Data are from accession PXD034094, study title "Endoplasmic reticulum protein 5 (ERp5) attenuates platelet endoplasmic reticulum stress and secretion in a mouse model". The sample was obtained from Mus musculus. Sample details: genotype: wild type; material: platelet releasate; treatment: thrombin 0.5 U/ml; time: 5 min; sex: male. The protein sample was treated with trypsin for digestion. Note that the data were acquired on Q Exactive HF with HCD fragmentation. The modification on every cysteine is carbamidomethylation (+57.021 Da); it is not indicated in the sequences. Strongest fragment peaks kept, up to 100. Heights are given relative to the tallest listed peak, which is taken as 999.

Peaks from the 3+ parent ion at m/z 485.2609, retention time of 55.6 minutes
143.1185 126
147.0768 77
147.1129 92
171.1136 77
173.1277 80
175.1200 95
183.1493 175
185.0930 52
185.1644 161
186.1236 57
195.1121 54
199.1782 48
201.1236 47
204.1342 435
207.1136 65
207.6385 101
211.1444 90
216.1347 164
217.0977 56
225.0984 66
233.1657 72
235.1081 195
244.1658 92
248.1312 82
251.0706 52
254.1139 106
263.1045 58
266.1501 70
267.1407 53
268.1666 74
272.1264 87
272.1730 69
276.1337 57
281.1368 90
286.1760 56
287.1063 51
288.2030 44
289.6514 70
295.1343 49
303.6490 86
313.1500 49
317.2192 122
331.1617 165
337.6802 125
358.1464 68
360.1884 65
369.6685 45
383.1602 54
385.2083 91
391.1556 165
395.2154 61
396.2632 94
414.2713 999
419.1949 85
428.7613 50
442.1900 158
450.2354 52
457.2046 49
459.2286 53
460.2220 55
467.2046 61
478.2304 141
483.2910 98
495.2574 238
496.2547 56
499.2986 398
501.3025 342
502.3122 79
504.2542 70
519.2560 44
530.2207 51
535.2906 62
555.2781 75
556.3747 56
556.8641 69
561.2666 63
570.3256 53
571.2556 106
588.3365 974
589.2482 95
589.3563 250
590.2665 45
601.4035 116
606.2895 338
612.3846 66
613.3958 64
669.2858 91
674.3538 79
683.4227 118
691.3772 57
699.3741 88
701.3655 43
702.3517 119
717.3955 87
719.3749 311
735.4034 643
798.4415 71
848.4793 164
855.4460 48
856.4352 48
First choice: SKDFQLFSSPLGK (99%)
Modified residues: none | Formula: C67H104N16O20 | Calculated monoisotopic mass: 1452.7613 Da | Mass error: -0.3 ppm | Explained intensity: 59% | Bond coverage: 11 of 12 | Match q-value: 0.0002 | Observed mass: 1452.761 Da
Annotated peaks:
m/z 147.11: y1
m/z 204.13: y2
m/z 317.22: y3
m/z 414.27: y4
m/z 207.64: y4++
m/z 501.30: y5
m/z 588.34: y6
m/z 735.40: y7
m/z 216.13: b2
m/z 331.16: b3
m/z 478.23: b4
m/z 606.29: b5
m/z 303.65: b5++
m/z 719.37: b6
m/z 360.19: b6++
m/z 186.12: y2-H2O
m/z 396.26: y4-H2O
m/z 483.29: y5-H2O
m/z 570.33: y6-H2O
m/z 717.40: y7-H2O
m/z 313.15: b3-H2O
m/z 460.22: b4-H2O
m/z 295.13: b5-NH3++
m/z 701.37: b6-H2O
m/z 702.35: b6-NH3
m/z 450.24: a4
m/z 691.38: a6
m/z 143.12: internal-LG-CO
m/z 171.11: internal-LG
m/z 183.15: internal-PL-CO
m/z 185.09: internal-SP
m/z 207.11: internal-FS-CO
m/z 211.14: internal-PL
m/z 217.10: internal-FS-H2O
m/z 235.11: internal-FS
m/z 254.11: internal-SSP-H2O
m/z 263.10: internal-DF
m/z 268.17: internal-PLG
m/z 272.13: internal-SSP
m/z 276.13: internal-FQ
m/z 385.21: internal-SSPL
m/z 419.19: internal-FSSP
m/z 519.26: internal-KDFQ